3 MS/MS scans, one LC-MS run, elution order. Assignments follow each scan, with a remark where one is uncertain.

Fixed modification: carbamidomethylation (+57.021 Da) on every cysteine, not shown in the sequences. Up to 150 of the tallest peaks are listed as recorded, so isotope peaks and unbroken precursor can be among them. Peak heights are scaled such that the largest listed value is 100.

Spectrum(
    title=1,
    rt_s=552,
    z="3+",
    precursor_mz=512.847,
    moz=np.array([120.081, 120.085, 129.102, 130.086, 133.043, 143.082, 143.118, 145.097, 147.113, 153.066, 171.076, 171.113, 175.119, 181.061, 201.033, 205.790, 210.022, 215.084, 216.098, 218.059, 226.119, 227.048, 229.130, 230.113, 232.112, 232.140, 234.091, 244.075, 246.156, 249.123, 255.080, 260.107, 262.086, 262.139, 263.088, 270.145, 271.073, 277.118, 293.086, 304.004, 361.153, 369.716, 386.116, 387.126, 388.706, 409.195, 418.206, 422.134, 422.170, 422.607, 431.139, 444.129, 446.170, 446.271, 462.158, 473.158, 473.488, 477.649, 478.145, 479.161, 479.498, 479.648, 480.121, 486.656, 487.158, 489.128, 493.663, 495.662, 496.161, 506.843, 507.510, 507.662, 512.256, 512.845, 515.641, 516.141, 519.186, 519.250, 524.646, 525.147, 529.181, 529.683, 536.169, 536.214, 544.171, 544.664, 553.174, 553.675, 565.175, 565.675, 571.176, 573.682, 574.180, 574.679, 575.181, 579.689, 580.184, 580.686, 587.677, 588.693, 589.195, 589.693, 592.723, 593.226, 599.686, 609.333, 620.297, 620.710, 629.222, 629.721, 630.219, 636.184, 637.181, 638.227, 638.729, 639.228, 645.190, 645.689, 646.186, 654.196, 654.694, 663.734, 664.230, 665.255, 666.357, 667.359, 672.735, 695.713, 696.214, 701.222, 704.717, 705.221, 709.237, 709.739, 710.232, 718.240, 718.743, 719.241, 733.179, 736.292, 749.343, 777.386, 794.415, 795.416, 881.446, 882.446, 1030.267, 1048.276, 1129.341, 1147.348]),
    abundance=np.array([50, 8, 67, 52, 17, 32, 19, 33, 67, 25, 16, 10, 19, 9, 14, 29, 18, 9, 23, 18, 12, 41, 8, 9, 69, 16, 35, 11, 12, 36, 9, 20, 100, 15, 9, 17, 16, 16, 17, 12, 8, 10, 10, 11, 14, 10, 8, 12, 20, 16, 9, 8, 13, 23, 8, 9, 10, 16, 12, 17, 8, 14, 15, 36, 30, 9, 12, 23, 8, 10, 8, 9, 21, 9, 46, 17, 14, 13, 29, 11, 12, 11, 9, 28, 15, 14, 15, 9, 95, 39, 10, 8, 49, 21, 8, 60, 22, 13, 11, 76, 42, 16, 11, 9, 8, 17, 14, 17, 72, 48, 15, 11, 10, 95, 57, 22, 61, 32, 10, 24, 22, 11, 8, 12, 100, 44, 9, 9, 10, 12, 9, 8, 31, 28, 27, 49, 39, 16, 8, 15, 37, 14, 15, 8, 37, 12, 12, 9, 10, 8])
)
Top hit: TCVADESAENCDK, carrying a calcium ion in place of two protons (+37.947 Da) at an undetermined site (probable)
What each peak is: 129.102 y1-H2O, 130.086 y1-NH3, 133.043 imm C(cam), 147.113 y1, 234.091 a2, 244.075 b2-H2O, 262.086 b2, 262.139 y2, 263.088 b2 isotope, 361.153 b3, 422.170 y3, 446.170 int. CVAD, 479.161 y12^3+, 479.498 y12^3+ isotope, 486.656 y8-H2O^2+, 487.158 y8-H2O^2+ isotope, 495.662 y8^2+, 496.161 y8^2+ isotope, 506.843 p-H2O^3+, 512.845 p^3+, 519.186 y4-NH3, 536.214 y4, 544.171 y9-H2O^2+, 544.664 y9-NH3^2+, 553.174 y9^2+, 553.675 y9^2+ isotope, 579.689 y10-H2O^2+, 588.693 y10^2+, 589.195 y10^2+ isotope, 589.693 y10^2+ 2nd isotope, 629.222 y11-H2O^2+, 629.721 y11-H2O^2+ isotope, 630.219 y11-H2O^2+ 2nd isotope, 638.227 y11^2+, 638.729 y11^2+ isotope, 639.228 y11^2+ 2nd isotope, 665.255 y5, 709.237 y12-H2O^2+, 709.739 y12-H2O^2+ isotope, 718.240 y12^2+, 718.743 y12^2+ isotope, 719.241 y12^2+ 2nd isotope, 736.292 y6

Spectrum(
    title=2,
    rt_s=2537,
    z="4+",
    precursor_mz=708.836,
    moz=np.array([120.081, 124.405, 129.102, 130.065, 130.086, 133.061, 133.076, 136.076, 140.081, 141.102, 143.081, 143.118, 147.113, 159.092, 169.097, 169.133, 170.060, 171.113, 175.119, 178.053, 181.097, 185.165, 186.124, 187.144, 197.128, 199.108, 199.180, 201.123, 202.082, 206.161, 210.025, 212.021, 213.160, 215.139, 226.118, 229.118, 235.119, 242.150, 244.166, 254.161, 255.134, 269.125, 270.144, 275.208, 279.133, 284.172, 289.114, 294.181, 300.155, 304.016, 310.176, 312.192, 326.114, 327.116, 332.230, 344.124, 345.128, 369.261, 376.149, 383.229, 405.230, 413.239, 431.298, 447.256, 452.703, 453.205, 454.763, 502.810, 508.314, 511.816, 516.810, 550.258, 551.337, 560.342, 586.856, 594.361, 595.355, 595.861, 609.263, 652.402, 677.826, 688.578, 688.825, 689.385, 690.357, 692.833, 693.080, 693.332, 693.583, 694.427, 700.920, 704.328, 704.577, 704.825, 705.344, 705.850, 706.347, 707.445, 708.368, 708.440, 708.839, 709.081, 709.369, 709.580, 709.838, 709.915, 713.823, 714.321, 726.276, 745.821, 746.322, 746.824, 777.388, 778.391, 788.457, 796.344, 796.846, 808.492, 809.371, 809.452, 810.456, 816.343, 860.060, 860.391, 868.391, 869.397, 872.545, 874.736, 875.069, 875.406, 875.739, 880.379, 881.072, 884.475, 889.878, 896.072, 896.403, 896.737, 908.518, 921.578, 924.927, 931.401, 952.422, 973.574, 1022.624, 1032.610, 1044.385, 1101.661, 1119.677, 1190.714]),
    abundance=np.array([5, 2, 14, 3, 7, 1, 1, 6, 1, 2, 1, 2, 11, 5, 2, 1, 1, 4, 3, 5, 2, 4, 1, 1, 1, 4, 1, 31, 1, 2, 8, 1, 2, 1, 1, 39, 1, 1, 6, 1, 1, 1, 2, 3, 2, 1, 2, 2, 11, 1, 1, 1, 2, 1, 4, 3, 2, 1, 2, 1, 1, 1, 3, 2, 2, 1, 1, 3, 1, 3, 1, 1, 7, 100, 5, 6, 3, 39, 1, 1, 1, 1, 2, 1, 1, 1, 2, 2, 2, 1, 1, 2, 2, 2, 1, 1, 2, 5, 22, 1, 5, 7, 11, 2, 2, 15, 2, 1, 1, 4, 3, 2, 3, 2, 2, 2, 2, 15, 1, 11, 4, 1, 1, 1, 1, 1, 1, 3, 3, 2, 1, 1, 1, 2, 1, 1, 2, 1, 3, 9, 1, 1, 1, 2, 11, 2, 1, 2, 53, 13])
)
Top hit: LVRPEVDVM[Oxidation]CTAFHDNEETFLKK and a potassium ion in place of a proton (+37.956 Da), position not fixed by the fragments (uncertain)
What each peak is: 120.081 imm F, 129.102 y1-H2O, 130.086 y1-NH3, 147.113 y1, 185.165 a2, 213.160 b2, 275.208 y2, 369.261 b3, 383.229 y6^2+, 405.230 b7^2+, 454.763 b8^2+, 595.355 b5, 692.833 p-CH4SO^4+, 693.080 p-CH4SO^4+ isotope, 693.332 p-CH4SO^4+ 2nd isotope, 693.583 p-CH4SO^4+ 3rd isotope, 694.427 b6, 704.328 p-H2O^4+, 704.577 p-NH3^4+, 704.825 p-NH3^4+ isotope, 809.371 y13^2+, 809.452 b7, 810.456 b7 isotope, 880.379 y14-H2O^2+, 896.072 b22^3+, 896.403 b22^3+ isotope, 896.737 b22^3+ 2nd isotope, 908.518 b8

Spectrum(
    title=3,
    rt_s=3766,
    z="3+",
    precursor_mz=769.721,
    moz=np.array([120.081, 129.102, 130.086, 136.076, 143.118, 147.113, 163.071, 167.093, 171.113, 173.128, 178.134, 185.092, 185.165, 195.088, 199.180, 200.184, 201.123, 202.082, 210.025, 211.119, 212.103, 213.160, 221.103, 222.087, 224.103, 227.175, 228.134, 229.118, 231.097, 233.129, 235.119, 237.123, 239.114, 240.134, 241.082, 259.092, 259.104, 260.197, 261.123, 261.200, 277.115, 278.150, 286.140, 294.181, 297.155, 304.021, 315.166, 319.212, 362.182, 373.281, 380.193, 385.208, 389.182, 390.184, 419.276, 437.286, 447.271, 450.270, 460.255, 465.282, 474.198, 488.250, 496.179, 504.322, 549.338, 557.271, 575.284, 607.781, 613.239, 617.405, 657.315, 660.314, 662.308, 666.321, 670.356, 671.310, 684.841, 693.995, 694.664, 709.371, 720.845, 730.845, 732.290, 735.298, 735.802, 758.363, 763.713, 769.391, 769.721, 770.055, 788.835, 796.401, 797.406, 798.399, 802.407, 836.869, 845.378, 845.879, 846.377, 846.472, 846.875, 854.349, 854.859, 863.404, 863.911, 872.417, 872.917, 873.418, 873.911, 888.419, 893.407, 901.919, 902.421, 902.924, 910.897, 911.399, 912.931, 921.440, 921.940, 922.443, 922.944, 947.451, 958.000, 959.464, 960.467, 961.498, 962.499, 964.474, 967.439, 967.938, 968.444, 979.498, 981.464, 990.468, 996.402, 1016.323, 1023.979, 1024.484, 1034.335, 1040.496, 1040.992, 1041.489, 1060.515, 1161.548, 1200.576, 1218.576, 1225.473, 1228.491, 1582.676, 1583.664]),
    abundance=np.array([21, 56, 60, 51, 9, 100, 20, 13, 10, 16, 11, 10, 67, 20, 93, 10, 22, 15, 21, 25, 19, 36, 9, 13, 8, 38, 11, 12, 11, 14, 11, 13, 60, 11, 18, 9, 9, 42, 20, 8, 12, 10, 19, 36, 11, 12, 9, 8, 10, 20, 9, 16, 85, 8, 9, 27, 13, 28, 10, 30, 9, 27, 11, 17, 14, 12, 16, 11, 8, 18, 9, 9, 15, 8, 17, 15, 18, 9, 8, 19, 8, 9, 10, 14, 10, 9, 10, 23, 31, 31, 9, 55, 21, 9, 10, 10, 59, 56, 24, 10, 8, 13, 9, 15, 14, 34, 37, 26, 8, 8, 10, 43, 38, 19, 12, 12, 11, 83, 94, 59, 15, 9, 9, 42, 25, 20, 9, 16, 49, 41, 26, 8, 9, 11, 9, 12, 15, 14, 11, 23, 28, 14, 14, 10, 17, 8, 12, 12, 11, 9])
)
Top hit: IITHPNFNGNTLDNDIMLIK with an aluminium ion in place of three protons (+23.958 Da); the site is not settled (probable)
What each peak is: 120.081 imm F, 129.102 y1-H2O, 130.086 y1-NH3, 147.113 y1, 199.180 a2, 200.184 a2 isotope, 227.175 b2, 260.197 y2, 261.200 y2 isotope, 373.281 y3, 437.286 a4, 447.271 b4-H2O, 465.282 b4, 474.198 int. NDIM, 504.322 y4, 617.405 y5, 657.315 y11^2+, 769.721 p^3+, 770.055 p^3+ isotope, 836.869 b15-H2O^2+, 846.472 y7, 893.407 b16-H2O^2+, 912.931 y16-H2O^2+, 981.464 y17-H2O^2+, 990.468 y17^2+

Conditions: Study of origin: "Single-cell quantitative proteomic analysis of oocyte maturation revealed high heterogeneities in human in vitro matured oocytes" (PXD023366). The material is from Homo sapiens. The sample was digested using trypsin. MS instrument: Q Exactive HF | fragmentation: HCD.